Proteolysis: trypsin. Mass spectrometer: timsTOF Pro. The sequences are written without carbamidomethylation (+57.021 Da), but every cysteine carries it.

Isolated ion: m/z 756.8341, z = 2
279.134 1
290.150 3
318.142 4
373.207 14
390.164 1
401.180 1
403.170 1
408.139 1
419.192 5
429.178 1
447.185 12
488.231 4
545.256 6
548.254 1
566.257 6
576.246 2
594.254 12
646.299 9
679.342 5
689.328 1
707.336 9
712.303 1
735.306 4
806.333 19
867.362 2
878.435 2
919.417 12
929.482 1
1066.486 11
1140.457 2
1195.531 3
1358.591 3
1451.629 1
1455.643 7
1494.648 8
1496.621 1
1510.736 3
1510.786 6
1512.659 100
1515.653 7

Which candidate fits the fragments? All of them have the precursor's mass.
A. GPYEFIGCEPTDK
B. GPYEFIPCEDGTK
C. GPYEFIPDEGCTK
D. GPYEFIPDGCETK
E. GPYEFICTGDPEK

It is E, GPYEFICTGDPEK. Compare the matched b and y ions: 10 for A, 10 for B, 10 for C, 10 for D and 16 for E.

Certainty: 0.99
Interpreted peaks: y3+ 373.21; y4+ 488.23; y5+ 545.26; y6+ 646.30; y7+ 806.33; y8+ 919.42; y9+ 1066.49; y10+ 1195.53; y11+ 1358.59; y12+ 1455.64; b3+ 318.14; b4+ 447.19; b5+ 594.25; b6+ 707.34; b7+ 867.36; b10+ 1140.46; b4-H2O+ 429.18; b5-H2O+ 576.25; b6-H2O+ 689.33; a3+ 290.15; a4+ 419.19; a5+ 566.26; a6+ 679.34; prec+ 1512.66; PYE internal 390.16